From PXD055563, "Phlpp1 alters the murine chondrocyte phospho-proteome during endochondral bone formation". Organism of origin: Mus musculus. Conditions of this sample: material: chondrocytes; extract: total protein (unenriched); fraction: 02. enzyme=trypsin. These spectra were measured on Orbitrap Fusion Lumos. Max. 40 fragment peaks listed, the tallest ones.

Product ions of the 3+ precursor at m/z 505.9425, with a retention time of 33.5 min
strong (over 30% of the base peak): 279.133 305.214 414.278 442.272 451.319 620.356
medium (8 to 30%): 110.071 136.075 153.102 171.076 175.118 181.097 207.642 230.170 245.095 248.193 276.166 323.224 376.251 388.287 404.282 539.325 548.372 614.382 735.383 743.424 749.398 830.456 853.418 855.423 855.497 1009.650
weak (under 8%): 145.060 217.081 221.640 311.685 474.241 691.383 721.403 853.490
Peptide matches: {"[+304.2071]-HPM[+15.9949]SEYK[+304.2071]": 0.99}
Modifications: a TMTpro tag on the N-terminus, oxidation on M3 and a TMTpro tag on K7
Theoretical neutral mass: 1514.8048 Da
Intensity explained: 49%
Bond coverage: 6 of 6
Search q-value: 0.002
Source protein: Procollagen galactosyltransferase 1 (Colgalt1, Q8K297)
Protein positions: 527-533
Species: Mus musculus
Ion assignments:
b(1)	442.272
a(1)	414.278
y(1)	451.319
tag ion	305.214
y(2)	614.382
Imm-H	110.071
y(4)	830.456
PM[+15.9949] internal	245.095
y(3)	743.424
b(2)	539.325
Imm-Y	136.075
b(1)^2	221.640
SE internal	217.081